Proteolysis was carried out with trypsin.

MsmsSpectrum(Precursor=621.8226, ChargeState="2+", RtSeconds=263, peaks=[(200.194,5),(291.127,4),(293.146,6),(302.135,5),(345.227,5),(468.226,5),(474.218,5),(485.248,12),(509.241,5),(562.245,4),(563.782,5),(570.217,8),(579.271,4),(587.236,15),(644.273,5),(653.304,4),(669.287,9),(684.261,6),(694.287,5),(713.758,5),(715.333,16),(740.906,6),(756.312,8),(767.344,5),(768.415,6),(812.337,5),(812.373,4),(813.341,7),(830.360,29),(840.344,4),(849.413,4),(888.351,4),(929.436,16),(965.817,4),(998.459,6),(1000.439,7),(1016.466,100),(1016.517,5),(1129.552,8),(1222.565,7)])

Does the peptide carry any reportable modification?
No reportable modification.

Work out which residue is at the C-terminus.
That is lysine (K).

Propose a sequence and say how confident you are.
LISVDTEHSNK
P(correct): 99%
Next best: nothing close

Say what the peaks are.
485.25: y4, 715.33: y6 +TE, 830.36: y7 +D, 929.44: y8 +V, 1016.47: y9 +S, 1129.55: y10 +I, 468.23: y4-NH3, 813.34: y7-NH3, 998.46: y9-H2O, 302.14: internal-SVD

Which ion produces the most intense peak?
At m/z 1016.466: y9, corresponding to the last 9 residues (SVDTEHSNK), charge 1+.

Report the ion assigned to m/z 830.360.
m/z 830.360 = y7; the last 7 residues (DTEHSNK), charge 1+.

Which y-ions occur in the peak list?
y4, y6, y7, y8, y9 and y10.